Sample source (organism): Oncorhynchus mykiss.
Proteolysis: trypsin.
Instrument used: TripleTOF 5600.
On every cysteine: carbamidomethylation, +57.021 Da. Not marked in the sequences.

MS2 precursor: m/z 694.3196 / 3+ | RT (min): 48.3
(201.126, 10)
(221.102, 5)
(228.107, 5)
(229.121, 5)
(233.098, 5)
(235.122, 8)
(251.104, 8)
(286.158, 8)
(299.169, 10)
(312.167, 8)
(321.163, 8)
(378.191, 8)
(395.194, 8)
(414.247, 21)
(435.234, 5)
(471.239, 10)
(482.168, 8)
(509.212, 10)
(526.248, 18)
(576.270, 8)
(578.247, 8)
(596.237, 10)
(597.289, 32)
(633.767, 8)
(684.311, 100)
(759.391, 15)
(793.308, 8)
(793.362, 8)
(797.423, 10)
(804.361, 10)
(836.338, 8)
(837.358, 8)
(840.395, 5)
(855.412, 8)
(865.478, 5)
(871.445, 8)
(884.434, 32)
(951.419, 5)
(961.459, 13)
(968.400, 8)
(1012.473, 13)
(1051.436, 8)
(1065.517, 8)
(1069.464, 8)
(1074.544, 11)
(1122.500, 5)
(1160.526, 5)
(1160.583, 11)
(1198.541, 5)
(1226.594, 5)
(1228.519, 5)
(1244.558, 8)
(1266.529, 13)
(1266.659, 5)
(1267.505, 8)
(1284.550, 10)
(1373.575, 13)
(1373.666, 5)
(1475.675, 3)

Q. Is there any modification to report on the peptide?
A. No, there is none to report.

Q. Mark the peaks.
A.
m/z 526.25: y4
m/z 597.29: y5
m/z 684.31: y6
m/z 884.43: y8
m/z 1012.47: y9
m/z 1244.56: y11
m/z 804.36: y14^2
m/z 837.36: b8
m/z 968.40: b9
m/z 1069.46: b10
m/z 1284.55: b12
m/z 509.21: y4-NH3
m/z 1051.44: b10-H2O
m/z 1266.53: b12-H2O
m/z 1267.51: b12-NH3
m/z 633.77: b12-H2O^2

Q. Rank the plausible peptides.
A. SGTVEPHEMTQSISAMGYR 0.99

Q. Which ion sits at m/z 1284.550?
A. For m/z 1284.550, the assignment is b12: the first 12 residues (SGTVEPHEMTQS), charge 1+.